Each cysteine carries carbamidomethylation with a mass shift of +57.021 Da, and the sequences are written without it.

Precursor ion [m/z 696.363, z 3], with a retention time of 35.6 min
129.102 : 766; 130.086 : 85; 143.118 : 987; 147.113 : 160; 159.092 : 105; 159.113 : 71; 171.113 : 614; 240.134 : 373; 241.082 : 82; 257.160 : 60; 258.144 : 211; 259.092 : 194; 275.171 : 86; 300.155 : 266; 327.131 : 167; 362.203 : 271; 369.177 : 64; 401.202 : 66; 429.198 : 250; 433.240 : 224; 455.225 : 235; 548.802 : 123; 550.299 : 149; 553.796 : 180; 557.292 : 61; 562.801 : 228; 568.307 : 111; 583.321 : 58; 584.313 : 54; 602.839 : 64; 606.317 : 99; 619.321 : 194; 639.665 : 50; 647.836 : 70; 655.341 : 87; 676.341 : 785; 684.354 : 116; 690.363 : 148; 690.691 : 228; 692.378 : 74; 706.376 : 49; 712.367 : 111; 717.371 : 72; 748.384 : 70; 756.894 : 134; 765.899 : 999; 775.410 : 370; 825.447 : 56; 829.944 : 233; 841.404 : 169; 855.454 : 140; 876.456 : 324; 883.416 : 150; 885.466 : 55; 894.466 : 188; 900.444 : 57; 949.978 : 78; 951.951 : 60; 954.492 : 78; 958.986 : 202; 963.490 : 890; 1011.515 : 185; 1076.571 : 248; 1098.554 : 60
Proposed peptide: GLEEKPGGDKLSTVGWASQK
Certainty: 99%
Elemental formula: C91H147N25O31; Theoretical neutral mass: 2086.0695 Da; Intensity explained: 85%; Observed mass: 2086.067 Da; Order not shown by the fragments: G1-L2, G7-D9
Interpreted peaks: 129.102 y1-H2O, 130.086 y1-NH3, 143.118 a2, 147.113 y1, 159.092 Imm-W, 171.113 b2, 241.082 int(EE-H2O), 257.160 y2-H2O, 258.144 y2-NH3, 259.092 int(EE), 275.171 y2, 300.155 b3, 327.131 int(PGGD), 362.203 y3, 401.202 a4, 429.198 b4, 433.240 y4, 455.225 int(PGGDK), 553.796 b11-H2O++, 557.292 b5, 562.801 b11++, 568.307 int(PGGDKL), 602.839 y11++, 606.317 b12++, 619.321 y5, 639.665 y18+++, 647.836 b13-H2O++, 676.341 y6, 690.363 parent-H2O+++, 690.691 parent-NH3+++, 706.376 b14++, 717.371 y14++, 756.894 y15-H2O++, 765.899 y15++, 775.410 y7, 829.944 y16++, 876.456 y8, 883.416 b9, 885.466 y17-H2O++, 894.466 y17++, 949.978 y18-H2O++, 958.986 y18++, 963.490 y9, 1011.515 b10, 1076.571 y10

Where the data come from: Origin (species): Homo sapiens. The digest was prepared with trypsin. Fragmentation used: HCD.